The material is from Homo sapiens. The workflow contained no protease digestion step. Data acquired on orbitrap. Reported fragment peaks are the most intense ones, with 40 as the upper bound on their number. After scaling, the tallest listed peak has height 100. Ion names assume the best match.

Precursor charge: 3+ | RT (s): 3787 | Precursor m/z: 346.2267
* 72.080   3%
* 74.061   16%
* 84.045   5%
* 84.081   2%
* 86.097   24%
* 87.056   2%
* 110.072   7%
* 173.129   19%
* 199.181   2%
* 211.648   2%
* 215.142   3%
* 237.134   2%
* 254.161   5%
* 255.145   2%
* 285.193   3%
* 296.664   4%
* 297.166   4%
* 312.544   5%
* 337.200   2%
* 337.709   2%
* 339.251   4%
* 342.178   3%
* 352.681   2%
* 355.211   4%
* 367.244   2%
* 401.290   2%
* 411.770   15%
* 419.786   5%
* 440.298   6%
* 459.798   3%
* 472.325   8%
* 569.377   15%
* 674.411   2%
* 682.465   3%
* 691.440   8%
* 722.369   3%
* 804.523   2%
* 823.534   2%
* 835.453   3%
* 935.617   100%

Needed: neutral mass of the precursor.
1035.658 Da, which is the difference m/z − 1.00728 multiplied by 3.

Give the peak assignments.
- y3, 401.290
- y4, 472.325
- y5, 569.377
- y5^2, 285.193
- y6, 682.465
- y7^2, 419.786
- y8, 935.617
- y8^3, 312.544
- b3, 355.211
- y8-17^2, 459.798
- b3-18, 337.200
- a1, 74.061
- int(PR), 254.161
- int(PRL), 367.244
- int(PRLPAR), 691.440
- L/I immonium, 86.097

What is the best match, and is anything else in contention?
TPRLPARLI
Conf.: 99%
Close rivals: none